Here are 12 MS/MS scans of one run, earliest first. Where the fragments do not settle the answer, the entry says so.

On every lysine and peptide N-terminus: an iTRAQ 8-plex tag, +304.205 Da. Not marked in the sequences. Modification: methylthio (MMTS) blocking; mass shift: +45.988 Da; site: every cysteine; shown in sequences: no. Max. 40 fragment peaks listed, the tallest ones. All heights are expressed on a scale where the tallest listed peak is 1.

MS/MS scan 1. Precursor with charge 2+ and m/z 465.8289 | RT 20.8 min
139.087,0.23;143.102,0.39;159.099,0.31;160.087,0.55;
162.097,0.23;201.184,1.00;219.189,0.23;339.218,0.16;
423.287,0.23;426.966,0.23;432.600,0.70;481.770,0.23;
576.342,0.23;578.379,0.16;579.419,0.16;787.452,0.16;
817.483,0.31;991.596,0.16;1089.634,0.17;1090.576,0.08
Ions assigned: -
Likeliest peptide: no confident match

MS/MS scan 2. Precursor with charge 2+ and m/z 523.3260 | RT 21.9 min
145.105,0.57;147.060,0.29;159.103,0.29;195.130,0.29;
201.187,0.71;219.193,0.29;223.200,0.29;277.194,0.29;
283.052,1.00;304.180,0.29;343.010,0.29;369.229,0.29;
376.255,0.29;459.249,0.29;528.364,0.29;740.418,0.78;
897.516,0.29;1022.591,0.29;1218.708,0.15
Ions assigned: -
Likeliest peptide: not identified

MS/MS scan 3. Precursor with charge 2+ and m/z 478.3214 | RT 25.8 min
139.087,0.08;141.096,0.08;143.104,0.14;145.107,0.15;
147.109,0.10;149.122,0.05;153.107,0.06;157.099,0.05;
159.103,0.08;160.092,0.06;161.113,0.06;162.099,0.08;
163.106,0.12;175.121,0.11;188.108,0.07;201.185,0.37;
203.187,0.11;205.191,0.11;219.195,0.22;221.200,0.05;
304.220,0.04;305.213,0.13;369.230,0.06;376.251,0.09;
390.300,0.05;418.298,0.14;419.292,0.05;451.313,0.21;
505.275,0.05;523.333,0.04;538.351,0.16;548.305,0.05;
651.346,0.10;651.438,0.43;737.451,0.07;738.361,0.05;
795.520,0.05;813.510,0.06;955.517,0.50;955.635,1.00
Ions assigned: -
Likeliest peptide: no reliable match

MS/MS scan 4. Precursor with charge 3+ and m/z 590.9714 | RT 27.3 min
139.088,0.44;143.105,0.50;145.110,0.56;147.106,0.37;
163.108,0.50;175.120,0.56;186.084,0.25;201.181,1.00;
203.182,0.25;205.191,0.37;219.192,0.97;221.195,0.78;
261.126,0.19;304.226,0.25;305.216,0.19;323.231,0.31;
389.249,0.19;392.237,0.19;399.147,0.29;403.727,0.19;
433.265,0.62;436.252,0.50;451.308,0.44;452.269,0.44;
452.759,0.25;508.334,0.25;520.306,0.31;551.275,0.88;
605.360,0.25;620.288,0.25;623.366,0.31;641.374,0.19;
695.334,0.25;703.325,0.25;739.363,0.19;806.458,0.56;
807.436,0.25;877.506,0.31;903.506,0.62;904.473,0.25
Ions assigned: -
Likeliest peptide: none found

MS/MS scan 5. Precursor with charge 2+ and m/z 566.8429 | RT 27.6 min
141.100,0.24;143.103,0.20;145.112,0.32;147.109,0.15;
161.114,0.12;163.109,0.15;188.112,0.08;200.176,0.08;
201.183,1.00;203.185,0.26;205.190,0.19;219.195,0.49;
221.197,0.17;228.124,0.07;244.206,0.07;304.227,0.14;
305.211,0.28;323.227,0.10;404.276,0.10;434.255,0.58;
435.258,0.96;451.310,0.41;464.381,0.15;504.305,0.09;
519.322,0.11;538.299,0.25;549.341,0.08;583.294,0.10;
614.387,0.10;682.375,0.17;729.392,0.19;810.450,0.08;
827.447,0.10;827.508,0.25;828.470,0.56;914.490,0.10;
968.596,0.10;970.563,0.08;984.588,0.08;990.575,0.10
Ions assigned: -
Likeliest peptide: unidentified

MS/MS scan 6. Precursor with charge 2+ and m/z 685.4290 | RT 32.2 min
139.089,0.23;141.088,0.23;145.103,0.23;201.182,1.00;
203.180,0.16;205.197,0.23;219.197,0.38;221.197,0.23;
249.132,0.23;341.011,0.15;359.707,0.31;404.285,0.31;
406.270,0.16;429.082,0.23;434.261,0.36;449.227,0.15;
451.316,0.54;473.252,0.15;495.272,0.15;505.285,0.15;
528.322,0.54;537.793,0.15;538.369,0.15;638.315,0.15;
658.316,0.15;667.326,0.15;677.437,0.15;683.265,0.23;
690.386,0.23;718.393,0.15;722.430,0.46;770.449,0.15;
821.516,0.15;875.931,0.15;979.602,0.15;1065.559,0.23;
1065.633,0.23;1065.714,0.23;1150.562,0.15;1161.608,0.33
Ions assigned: -
Likeliest peptide: not identified

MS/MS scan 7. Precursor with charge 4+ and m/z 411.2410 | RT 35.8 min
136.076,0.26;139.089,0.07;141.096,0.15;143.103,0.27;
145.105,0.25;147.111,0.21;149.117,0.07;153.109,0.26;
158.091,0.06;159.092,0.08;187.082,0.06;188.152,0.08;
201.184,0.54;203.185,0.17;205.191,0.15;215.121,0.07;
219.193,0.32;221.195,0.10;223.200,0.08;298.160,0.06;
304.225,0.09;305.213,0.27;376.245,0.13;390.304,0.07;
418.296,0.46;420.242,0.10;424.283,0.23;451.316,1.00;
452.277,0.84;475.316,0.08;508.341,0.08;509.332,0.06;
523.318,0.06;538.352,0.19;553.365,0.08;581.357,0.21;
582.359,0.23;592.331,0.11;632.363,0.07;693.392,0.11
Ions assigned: -
Likeliest peptide: unknown

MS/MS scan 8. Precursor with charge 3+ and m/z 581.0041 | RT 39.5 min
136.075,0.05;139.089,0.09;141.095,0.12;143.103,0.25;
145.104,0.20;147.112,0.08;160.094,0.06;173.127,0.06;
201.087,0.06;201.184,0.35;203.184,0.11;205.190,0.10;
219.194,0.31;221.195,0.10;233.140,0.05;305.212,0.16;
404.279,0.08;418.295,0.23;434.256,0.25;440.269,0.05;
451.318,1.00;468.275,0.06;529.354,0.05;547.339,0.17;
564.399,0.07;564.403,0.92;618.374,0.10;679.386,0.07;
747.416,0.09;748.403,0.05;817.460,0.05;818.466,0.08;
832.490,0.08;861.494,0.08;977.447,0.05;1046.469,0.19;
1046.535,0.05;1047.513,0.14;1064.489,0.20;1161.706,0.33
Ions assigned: 451.318 y1; 564.403 y2; 440.269 y5++; 434.256 b1; 547.339 b2; 618.374 b3; 747.416 b4; 1064.489 b7; 201.087 internal AE; 305.212 intact tag
Likeliest peptide: ELAEDDSILK, probability 90%
Molecular formula: C62[13C]14H129N17[15N]2O26
Protein: ATP synthase F(0) complex subunit e, mitochondrial (ATP5ME, P56385)
Location: 60-69
Organism: Homo sapiens
Residues whose order the peaks leave open: D6-S7

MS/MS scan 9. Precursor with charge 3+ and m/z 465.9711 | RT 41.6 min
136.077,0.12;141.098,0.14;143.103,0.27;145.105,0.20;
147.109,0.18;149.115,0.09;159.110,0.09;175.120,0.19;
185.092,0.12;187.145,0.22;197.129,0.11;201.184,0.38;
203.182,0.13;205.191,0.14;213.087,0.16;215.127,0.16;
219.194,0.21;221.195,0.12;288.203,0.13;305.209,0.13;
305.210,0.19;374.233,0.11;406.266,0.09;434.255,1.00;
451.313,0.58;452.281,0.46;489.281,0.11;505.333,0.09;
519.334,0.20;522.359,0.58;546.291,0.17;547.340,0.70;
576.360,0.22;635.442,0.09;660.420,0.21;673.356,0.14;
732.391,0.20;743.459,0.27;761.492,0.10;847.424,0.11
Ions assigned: 451.313 y1; 522.359 y2; 635.442 y3; 434.255 b1; 547.340 b2; 660.420 b3; 505.333 y2-NH3; 743.459 b4-H2O; 406.266 a1; 305.210 intact tag
Likeliest peptide: ELITLAK, probability 90%
Molecular formula: C50[13C]14H114N14[15N]2O17
Protein: Uridine 5'-monophosphate synthase (UMPS, P11172)
Location: 297-303
Organism: Homo sapiens
Residues whose order the peaks leave open: none

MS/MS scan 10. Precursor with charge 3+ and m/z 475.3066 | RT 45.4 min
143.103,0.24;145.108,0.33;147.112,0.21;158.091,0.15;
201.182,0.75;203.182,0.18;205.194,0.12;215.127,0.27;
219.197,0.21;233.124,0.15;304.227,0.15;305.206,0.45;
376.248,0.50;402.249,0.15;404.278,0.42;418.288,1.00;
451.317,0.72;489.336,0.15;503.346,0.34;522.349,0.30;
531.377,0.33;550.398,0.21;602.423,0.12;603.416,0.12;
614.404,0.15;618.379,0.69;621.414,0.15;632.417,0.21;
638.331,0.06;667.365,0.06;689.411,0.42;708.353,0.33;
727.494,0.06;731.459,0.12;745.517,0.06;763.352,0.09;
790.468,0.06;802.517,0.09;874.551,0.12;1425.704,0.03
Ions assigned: -
Likeliest peptide: unknown

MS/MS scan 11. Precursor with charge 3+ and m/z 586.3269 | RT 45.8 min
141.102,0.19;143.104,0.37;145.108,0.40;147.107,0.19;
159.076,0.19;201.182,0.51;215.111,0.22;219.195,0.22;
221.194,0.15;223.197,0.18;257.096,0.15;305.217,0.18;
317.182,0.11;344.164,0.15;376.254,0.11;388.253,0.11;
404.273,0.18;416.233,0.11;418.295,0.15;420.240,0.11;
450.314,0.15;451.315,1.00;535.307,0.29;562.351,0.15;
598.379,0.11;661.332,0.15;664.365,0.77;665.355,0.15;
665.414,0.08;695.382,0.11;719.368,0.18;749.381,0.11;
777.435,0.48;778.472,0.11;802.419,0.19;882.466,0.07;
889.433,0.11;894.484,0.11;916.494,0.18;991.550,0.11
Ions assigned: 451.315 y1; 695.382 y3; 404.273 b1; 535.307 b2; 664.365 b3; 777.435 b4; 991.550 b6; 562.351 y2-H2O; 749.381 y4-NH3
Likeliest peptide: VMEIVDADEK, probability 80%

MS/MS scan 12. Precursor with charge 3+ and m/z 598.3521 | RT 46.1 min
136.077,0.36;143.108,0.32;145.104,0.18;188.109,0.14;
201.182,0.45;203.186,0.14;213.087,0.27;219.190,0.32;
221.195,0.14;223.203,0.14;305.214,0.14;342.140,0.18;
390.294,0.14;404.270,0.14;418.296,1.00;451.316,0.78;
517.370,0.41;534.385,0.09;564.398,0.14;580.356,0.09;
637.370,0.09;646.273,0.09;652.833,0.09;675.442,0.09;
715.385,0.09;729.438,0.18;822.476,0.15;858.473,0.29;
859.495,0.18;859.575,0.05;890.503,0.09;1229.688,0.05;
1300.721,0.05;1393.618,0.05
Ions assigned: 451.316 y1; 564.398 y2; 822.476 y4; 418.296 b1; 517.370 b2; 729.438 b4; 858.473 b5; 675.442 y3-H2O; 390.294 a1; 213.087 internal PD
Likeliest peptide: IVPDEIEEIK, probability 95%
Molecular formula: C67[13C]14H137N17[15N]2O25
Protein: Gephyrin (GPHN, Q9NQX3)
Location: 58-67
Organism: Homo sapiens
Residues whose order the peaks leave open: P3-D4

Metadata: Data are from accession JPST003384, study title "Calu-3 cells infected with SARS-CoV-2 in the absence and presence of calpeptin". The origin of the sample is Homo sapiens. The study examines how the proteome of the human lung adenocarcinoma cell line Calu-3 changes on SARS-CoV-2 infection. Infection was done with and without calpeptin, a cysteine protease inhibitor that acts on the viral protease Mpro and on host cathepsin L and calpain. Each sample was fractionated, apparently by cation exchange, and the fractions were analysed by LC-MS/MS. Cell lysate proteins digested and fractionated (apparently cation exchange, CEX fractions); 85 min LC gradient on a TripleTOF 5600. Recorded for this sample: strain: Calu-3; material: cells. Enzyme used for proteolysis: trypsin. Acquisition instrument: TripleTOF 5600.